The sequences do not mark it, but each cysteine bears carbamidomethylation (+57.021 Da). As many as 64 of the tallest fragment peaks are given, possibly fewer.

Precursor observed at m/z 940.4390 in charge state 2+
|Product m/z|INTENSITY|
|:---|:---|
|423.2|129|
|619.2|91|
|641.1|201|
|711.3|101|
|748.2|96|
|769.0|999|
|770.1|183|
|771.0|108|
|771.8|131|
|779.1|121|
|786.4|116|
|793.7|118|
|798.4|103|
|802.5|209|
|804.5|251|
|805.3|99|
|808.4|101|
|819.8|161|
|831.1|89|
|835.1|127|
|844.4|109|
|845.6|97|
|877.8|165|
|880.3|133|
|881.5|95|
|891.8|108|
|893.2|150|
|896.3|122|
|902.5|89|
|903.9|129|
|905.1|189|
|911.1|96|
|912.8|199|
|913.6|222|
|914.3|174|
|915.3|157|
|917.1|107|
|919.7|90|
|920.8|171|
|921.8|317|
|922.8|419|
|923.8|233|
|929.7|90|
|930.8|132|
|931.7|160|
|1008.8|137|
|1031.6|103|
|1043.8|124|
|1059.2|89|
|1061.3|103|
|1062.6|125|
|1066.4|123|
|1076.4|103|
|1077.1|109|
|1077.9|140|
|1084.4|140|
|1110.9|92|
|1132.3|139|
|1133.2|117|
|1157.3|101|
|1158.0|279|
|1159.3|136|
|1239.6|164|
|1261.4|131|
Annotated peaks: 423.2 -> y3; 641.1 -> y5; 804.5 -> y6; 619.2 -> b5; 1076.4 -> b9; 1239.6 -> b10; 786.4 -> y6-H2O; 802.5 -> b7-NH3; 931.7 -> prec-H2O^2+; 805.3 -> y6 M+1
Leading candidate: VMQFLEAQEYSMFTR
Certainty: strong
Calculated mass: 1878.8644 Da | Precursor mass error: -0.5 ppm | Bonds covered: 4 of 14 | Measured neutral mass: 1878.863 Da | Order not shown by the fragments: V1-L5, E6-E9, S11-M12, F13-R15

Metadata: Digestion protease: trypsin. How were the ions fragmented? By CID. Fragments were measured at unit resolution, so match them within 0.5 m/z.